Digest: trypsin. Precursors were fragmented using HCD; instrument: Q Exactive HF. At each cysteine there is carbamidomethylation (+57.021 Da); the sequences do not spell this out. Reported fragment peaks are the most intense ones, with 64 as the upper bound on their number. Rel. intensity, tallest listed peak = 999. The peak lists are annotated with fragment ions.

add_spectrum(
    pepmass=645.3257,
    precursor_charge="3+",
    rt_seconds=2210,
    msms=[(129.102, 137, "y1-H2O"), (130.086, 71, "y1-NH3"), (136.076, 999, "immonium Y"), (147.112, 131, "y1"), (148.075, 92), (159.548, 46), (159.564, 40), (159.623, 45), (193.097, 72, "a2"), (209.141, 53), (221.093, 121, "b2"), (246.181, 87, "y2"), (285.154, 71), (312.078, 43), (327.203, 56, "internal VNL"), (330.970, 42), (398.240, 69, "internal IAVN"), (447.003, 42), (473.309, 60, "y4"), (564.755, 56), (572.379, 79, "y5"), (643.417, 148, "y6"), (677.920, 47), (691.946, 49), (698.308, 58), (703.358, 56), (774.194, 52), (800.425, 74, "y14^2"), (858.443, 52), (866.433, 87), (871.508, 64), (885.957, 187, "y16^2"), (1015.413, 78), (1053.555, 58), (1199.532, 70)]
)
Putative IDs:
* YGNNDDRVDEIAVNLVK | almost certain, 99%
Modified residues: none
Chemical formula: C82H132N24O30
Explained intensity: 66%
Backbone bonds with an ion: 8 of 16
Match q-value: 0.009
Neutral mass: 1932.955 Da